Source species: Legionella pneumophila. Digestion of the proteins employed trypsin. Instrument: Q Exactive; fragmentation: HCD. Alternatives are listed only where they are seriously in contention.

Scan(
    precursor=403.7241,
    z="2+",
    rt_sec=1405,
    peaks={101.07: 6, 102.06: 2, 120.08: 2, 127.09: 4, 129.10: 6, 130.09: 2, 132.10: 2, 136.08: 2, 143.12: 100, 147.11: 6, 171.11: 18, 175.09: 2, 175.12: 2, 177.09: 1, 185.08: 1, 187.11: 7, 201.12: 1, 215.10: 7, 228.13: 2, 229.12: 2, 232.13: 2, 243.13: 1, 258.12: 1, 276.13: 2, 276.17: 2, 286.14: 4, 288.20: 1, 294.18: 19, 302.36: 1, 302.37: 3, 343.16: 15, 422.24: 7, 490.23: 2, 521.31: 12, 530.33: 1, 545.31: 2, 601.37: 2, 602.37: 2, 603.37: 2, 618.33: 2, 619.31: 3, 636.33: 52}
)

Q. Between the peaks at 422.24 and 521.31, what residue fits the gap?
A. Subtraction gives 99.07, which matches the residue mass of valine (V) (99.07).

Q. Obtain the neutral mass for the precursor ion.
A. Computed: 805.434 Da. Method: (m/z − 1.00728) × 2.

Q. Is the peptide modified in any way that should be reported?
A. No, there is none to report.

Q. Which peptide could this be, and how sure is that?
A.
1) GLDVQFK	very high, 98%

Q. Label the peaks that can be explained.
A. 147.11 -> y1+ +K, 294.18 -> y2+ +F, 422.24 -> y3+ +Q, 521.31 -> y4+ +V, 636.33 -> y5+ +D, 171.11 -> b2+ +GL, 286.14 -> b3+ +D, 129.10 -> y1-H2O+, 130.09 -> y1-NH3+, 276.17 -> y2-H2O+, 618.33 -> y5-H2O+, 619.31 -> y5-NH3+, 143.12 -> a2+, 187.11 -> int(DV-CO), 201.12 -> int(LD-CO), 215.10 -> int(DV), 228.13 -> int(VQ), 229.12 -> int(LD), 276.13 -> int(QF), 343.16 -> int(DVQ), 490.23 -> int(DVQF), 101.07 -> imm(Q), 120.08 -> imm(F)

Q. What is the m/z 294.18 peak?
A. Assignment for m/z 294.18: y2+, i.e. the last 2 residues (FK), charge 1+.

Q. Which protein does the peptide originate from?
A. Cytochrome c-type biogenesis protein CcmE (ccmE, Q8RPN9), residues 71 to 77.

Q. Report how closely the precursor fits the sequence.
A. That is an error of +0.3 ppm, since the calculated m/z is 403.7240.